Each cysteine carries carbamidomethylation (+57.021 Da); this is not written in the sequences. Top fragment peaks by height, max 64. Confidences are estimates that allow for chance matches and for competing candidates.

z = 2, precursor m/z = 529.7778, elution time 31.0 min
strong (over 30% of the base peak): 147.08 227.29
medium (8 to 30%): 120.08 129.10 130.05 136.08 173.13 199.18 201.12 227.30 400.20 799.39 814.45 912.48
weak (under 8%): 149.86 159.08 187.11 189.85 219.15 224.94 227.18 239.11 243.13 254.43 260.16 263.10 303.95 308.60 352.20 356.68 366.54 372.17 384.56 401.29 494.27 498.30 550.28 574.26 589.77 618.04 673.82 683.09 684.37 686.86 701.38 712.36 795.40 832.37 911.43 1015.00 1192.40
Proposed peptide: LLRDADDLQ (99%)
Modified residues: none | Chemical formula: C44H75N13O17 | Monoisotopic mass: 1057.5404 Da | Precursor error: +0.6 ppm | Explained intensity: 31% | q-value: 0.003 | Taxon: Homo sapiens | Peptide ends: one end was not made by the enzyme | Order not fixed by the main ion series: R3-D4, A5-D6
Peak annotations:
m/z 130.05: y1-NH3+
m/z 147.08: y1+
m/z 199.18: a2+
m/z 227.18: b2+
m/z 243.13: y2-NH3+
m/z 260.16: y2+
m/z 400.20: b7++
m/z 498.30: b4+
m/z 684.37: b6+
m/z 799.39: b7+
m/z 832.37: y7+
m/z 912.48: b8+

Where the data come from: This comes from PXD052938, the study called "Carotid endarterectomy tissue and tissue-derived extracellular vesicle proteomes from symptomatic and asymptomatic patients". The analysed material came from Homo sapiens. Proteolytic enzyme: trypsin. How were the spectra acquired? On Orbitrap Exploris 480, using HCD.